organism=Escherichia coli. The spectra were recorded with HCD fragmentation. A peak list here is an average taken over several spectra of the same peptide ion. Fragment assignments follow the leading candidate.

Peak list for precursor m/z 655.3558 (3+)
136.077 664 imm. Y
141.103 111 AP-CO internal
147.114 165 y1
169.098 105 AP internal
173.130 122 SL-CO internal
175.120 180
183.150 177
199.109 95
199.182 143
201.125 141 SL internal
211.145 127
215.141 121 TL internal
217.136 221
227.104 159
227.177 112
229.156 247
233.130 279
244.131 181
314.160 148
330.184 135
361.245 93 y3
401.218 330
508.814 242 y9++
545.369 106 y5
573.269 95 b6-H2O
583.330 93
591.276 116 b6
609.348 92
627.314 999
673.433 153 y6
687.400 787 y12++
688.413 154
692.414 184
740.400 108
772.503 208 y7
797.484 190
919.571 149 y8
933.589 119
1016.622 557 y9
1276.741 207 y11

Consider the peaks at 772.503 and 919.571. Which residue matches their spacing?
Gap of 147.068 observed, consistent with residue mass 147.068 for phenylalanine (F).

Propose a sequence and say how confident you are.
GDFSLAPPYPFVQLATLK
Match probability: 99%

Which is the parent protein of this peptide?
Resolvase (resD, P06615), residues 92 to 109.

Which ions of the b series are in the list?
b6.